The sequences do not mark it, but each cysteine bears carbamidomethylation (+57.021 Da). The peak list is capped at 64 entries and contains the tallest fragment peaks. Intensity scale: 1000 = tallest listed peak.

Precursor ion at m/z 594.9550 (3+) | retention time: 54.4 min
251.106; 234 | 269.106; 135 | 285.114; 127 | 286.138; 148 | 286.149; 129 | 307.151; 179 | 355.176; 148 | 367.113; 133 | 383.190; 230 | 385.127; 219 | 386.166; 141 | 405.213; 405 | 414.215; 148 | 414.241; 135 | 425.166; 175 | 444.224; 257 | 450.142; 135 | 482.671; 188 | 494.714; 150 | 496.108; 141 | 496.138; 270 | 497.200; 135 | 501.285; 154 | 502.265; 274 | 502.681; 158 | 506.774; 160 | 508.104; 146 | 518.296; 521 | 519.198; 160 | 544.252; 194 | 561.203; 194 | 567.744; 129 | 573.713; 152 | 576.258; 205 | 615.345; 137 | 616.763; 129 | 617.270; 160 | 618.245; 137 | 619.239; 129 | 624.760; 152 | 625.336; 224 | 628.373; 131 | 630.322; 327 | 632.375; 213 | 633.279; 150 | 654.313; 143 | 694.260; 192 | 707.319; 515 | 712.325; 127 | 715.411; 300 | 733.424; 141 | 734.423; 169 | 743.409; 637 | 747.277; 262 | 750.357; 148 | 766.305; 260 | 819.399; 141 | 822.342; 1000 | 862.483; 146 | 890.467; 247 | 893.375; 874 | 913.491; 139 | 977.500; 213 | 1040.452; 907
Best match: FKELPQFADYMHEK
ID confidence: firm
Formula: C83H119N19O23S; Monoisotopic mass: 1781.8447 Da; Error: -0.9 ppm; Explained intensity: 44%; Bonds covered: 8 of 13; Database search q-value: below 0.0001; Stretches of unproven order: F1-E3, M11-K14
Interpreted peaks:
822.342,y6
1040.452,y8
893.375,y7
743.409,b6
518.296,b4
707.319,y5
405.213,b3
715.411,a6
444.224,PQFA internal
890.467,b7
544.252,y4
624.760,y10-NH3 2+
633.279,y10 2+
862.483,a7
615.345,b5
497.200,FADY internal

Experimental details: Enzyme: trypsin. MS/MS acquired on timsTOF Pro.